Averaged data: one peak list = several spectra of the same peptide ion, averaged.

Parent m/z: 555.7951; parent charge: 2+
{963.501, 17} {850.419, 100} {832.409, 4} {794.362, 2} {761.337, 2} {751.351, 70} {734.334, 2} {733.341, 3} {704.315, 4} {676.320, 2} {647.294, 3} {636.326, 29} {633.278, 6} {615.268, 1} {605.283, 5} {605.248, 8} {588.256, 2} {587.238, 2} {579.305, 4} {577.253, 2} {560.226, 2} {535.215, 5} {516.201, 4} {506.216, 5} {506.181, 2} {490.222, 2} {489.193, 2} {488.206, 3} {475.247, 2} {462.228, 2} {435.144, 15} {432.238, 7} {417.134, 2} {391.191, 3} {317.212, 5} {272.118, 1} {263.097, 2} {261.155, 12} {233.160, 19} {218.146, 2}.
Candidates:
1) FLVDGFDVAK	high, 99%
Chemical formula: C53H79N11O15
Bond coverage: 8 of 9
Peak assignments: [(218.146, "y2+"), (233.160, "a2+"), (261.155, "b2+"), (263.097, "FD internal"), (272.118, "VDG internal"), (317.212, "y3+"), (432.238, "y4+"), (435.144, "DGFD internal"), (475.247, "b4+"), (579.305, "y5+"), (636.326, "y6+"), (733.341, "y7-H2O+"), (734.334, "y7-NH3+"), (751.351, "y7+"), (794.362, "b7+"), (832.409, "y8-H2O+"), (850.419, "y8+"), (963.501, "y9+")]

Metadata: Source species: Zea mays. Fragmentation by CID.